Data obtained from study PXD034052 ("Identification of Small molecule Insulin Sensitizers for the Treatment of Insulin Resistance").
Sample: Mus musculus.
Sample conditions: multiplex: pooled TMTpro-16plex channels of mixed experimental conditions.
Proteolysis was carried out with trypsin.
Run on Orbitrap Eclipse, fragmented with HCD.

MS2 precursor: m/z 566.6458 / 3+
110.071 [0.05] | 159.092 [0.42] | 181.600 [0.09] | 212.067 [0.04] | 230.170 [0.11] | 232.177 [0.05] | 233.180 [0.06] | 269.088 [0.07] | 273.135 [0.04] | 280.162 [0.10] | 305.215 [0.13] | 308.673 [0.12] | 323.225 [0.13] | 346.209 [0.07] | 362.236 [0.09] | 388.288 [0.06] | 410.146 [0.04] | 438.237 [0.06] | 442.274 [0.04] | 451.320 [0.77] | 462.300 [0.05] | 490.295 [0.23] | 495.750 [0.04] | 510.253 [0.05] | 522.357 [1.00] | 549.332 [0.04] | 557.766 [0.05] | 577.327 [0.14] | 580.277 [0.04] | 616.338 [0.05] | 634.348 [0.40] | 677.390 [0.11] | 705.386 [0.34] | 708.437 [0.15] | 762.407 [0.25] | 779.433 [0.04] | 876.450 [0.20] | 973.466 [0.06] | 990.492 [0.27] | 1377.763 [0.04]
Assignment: [+304.2071]-GQSGAGNNWAK[+304.2071], very high, 99%
PTMs: a TMTpro tag on the N-terminus and a TMTpro tag on K11
Formula: C61[13C]14H118N18[15N]4O22
Calculated mass: 1696.9142 Da
Mass error: +0.8 ppm
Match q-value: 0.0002
Termini: one end was not made by the enzyme
Residues whose order the peaks leave open: none
Identified fragments:
mz,ion
159.092,imm. W
305.215,intact tag
346.209,y3-NH3^2
362.236,b1
451.320,y1
462.300,a2
490.295,b2
522.357,y2
549.332,a3
577.327,b3
616.338,b4-H2O
634.348,b4
677.390,a5
705.386,b5
708.437,y3
762.407,b6
876.450,b7
973.466,b8-NH3
990.492,b8